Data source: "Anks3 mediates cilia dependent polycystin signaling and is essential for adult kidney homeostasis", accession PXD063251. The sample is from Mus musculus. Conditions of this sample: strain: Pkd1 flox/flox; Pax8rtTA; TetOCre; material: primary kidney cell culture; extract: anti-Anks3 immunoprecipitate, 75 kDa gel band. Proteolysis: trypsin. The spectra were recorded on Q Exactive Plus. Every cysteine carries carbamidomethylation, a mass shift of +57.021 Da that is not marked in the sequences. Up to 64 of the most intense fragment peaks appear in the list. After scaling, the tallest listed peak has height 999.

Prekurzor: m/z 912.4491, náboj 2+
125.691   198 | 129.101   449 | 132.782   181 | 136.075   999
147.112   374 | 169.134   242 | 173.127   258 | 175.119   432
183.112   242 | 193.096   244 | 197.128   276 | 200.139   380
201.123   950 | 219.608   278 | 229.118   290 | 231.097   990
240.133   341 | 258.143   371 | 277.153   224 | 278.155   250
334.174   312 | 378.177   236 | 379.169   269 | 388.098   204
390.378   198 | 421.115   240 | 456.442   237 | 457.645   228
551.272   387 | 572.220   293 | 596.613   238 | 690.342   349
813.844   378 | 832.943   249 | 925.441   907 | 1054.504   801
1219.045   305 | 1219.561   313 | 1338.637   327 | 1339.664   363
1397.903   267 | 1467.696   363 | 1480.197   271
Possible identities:
* VTGVEGNLEALAEYACK (confidence 0.99)
Modifications: only the fixed ones | Calculated mass: 1822.8771 Da | Share of listed intensity explained: 42% | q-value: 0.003 | Species: Mus musculus | Measured neutral mass: 1822.884 Da | Residues whose order the peaks leave open: V1-T2, G6-L8, A10-Y14, A15-C16
Interpreted peaks:
125.691   198 unknown | 129.101   449 y1-H2O | 132.782   181 unknown | 136.075   999 imm(Y)
147.112   374 y1 | 169.134   242 unknown | 173.127   258 a2 | 175.119   432 unknown
183.112   242 b2-H2O | 193.096   244 unknown | 197.128   276 unknown | 200.139   380 unknown
201.123   950 b2 | 219.608   278 unknown | 229.118   290 unknown | 231.097   990 unknown
240.133   341 b3-H2O | 258.143   371 b3 | 277.153   224 unknown | 278.155   250 unknown
334.174   312 unknown | 378.177   236 y3 | 379.169   269 unknown | 388.098   204 unknown
390.378   198 unknown | 421.115   240 unknown | 456.442   237 unknown | 457.645   228 unknown
551.272   387 unknown | 572.220   293 unknown | 596.613   238 unknown | 690.342   349 unknown
813.844   378 unknown | 832.943   249 unknown | 925.441   907 y8 | 1054.504   801 y9
1219.045   305 unknown | 1219.561   313 unknown | 1338.637   327 y12 | 1339.664   363 unknown
1397.903   267 unknown | 1467.696   363 y13 | 1480.197   271 unknown